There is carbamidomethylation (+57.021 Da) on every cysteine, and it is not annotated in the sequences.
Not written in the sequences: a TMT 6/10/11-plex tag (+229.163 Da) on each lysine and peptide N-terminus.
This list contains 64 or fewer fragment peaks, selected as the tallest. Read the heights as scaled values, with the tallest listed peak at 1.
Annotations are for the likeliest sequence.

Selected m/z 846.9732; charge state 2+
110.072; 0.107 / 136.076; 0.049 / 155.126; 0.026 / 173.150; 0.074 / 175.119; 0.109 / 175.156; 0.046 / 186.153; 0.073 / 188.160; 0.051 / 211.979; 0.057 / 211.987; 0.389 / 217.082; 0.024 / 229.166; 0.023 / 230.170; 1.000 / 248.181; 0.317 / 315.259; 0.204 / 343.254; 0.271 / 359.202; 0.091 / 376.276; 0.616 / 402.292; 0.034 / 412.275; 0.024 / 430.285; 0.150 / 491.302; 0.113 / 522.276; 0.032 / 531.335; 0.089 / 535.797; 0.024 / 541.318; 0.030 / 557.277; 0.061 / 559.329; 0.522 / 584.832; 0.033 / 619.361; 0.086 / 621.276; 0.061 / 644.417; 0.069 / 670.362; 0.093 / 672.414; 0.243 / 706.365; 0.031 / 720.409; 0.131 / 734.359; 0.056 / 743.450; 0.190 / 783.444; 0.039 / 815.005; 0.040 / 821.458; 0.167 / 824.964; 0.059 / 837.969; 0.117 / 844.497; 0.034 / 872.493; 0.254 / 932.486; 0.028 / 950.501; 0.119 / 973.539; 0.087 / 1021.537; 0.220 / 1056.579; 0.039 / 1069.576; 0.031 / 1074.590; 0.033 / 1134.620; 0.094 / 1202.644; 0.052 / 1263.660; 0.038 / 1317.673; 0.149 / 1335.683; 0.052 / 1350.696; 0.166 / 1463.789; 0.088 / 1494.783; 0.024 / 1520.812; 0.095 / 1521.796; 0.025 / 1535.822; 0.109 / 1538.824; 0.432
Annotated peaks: 376.276 y1; 491.302 y2; 619.361 y3; 720.409 y4; 821.458 y5; 950.501 y6; 1021.537 y7; 1134.620 y8; 1263.660 y9; 1350.696 y10; 343.254 b1; 430.285 b2; 559.329 b3; 672.414 b4; 743.450 b5; 872.493 b6; 973.539 b7; 1074.590 b8; 1202.644 b9; 1317.673 b10; 932.486 y6-H2O; 412.275 b2-H2O; 541.318 b3-H2O; 1056.579 b8-H2O; 315.259 a1; 402.292 a2; 531.335 a3; 644.417 a4; 844.497 a6; 837.969 parent-H2O^2; 217.082 int SE; 230.170 intact tag
Potential peptides:
#1 LSEIAETTQDK	firm, 99%
Modifications: only the fixed ones | Molecular formula: C67[13C]8H127N15[15N]2O26 | Precursor error: -1.7 ppm | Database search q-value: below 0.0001 | Neutral mass: 1691.932 Da

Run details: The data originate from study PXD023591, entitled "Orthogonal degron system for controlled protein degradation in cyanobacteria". Source organism: Synechococcus elongatus PCC 7942 = FACHB-805. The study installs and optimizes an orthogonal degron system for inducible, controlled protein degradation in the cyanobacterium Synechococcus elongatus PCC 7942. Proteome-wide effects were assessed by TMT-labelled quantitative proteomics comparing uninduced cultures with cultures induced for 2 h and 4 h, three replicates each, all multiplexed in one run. Acetone precipitation, TFE-assisted reduction/alkylation, trypsin/LysC digestion, C18 StageTip cleanup, TMT labelling and pooling; nanoLC C18 125-min gradient on Q Exactive HF-X, top-15 HCD DDA. The peptides result from digestion with trypsin.